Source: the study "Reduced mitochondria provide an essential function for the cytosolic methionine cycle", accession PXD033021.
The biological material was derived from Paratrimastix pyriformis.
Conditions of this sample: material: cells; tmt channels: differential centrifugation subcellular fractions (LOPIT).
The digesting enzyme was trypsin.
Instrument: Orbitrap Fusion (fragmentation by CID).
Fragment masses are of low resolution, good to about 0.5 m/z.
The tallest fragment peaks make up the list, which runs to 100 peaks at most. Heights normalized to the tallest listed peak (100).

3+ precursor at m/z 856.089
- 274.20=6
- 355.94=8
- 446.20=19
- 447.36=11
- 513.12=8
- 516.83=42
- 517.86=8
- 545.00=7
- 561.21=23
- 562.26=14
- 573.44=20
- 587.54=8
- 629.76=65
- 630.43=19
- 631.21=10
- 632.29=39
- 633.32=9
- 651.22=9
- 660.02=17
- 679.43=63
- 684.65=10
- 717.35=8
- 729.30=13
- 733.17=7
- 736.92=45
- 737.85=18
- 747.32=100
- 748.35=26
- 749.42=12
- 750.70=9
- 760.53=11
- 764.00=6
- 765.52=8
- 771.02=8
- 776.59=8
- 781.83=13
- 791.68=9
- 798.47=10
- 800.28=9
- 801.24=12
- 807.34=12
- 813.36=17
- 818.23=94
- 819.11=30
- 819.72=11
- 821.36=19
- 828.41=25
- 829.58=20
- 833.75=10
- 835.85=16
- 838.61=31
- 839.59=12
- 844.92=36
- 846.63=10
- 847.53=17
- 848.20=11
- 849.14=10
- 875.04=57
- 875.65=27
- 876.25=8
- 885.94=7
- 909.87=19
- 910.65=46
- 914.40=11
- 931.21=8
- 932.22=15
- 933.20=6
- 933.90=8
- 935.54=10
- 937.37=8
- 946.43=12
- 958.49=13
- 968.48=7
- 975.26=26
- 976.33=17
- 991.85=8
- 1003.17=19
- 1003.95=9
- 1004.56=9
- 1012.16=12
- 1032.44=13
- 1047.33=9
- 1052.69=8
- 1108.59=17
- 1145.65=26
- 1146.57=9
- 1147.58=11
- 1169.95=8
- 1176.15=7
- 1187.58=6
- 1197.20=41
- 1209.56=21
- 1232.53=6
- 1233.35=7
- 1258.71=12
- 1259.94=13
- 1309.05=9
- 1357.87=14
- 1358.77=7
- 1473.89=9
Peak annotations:
274.20  y2 +VR
446.20  y4 +N[Deamidated]G
561.21  y5 +D
632.29  y6 +A
747.32  y7 +D
1209.56  y11
1047.33  y20++
828.41  b6
1032.44  b8 +FG
516.83  b8++
1145.65  b9 +L
1258.71  b10 +L
679.43  b11++ +V
736.92  b12++ +D
875.04  b14++ +YL
910.65  b15++ +A
968.48  b16++ +D
914.40  y9-NH3
1187.58  b21-H2O++
729.30  y7-H2O or a5
818.23  y8 or b13++
633.32  y6 13C
748.35  y7 13C
1146.57  b9 13C
Assignment: [TMT6plex]-DEADPAFGLLVDYLADADN[Deamidated]GVR (prob. 0.90)
PTMs: a TMT 6/10/11-plex tag on the N-terminus and deamidation on N19 | Calculated mass: 2565.2438 Da | Bonds covered: 13 of 21 | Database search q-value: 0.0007